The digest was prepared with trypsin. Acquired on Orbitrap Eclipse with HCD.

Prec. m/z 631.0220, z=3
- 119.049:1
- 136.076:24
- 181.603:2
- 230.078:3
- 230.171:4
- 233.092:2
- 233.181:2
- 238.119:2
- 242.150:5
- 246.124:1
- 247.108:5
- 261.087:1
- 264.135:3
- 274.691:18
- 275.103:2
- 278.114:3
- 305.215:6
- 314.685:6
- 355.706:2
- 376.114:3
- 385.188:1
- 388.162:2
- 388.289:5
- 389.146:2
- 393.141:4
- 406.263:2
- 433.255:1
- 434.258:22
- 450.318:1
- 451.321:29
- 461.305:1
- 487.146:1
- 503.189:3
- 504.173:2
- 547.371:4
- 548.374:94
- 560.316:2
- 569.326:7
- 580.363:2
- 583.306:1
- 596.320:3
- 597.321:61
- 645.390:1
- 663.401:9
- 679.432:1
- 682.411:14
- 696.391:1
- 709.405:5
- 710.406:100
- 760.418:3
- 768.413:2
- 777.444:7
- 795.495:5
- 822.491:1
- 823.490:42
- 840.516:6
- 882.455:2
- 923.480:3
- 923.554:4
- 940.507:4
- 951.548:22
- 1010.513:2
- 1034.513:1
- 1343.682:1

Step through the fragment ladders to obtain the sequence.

Precursor (3+) at m/z 631.0220: neutral mass 1890.044 Da.

Reading the y ions from the C-terminus, with water plus a proton (19.018) as the start:
y1 451.321: +432.303 = K(+304.21)
y2 548.374: +97.053 = P
y3 663.401: +115.027 = D
y4 777.444: +114.043 = N
y5 940.507: +163.063 = Y
Beyond the last y ion, up to the whole peptide (MH+): 950.54 = a stretch of undetermined residues

Beginning at a proton (1.007), read the b ions from the N-terminus:
b1 434.258: +433.251 = E with the terminal +304.21
b2 597.321: +163.063 = Y
b3 710.406: +113.085 = L/I
b4 823.490: +113.084 = L/I
b5 951.548: +128.058 = Q
b ion 1343.682: +392.134 = a stretch of undetermined residues
From the last b ion to the whole peptide (MH+, less water): 529.36 = a gap that fits K(+304.21) + P (order open)

Calculated mass 1890.038 Da; matched peptide [TMTpro]-EYLLQYNDPK[TMTpro]. The mass differences alone cannot distinguish L from I.

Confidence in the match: 99%
Annotated peaks: 136.076 immonium Y, 230.078 int(ND), 242.150 int(LQ), 274.691 y2++, 278.114 int(YN), 305.215 cleaved tag, 393.141 int(YND), 406.263 a1, 434.258 b1, 451.321 y1, 548.374 y2, 569.326 a2, 597.321 b2, 645.390 y3-H2O, 663.401 y3, 682.411 a3, 710.406 b3, 760.418 y4-NH3, 777.444 y4, 795.495 a4, 823.490 b4, 923.480 y5-NH3, 923.554 a5, 940.507 y5, 951.548 b5, 1343.682 b8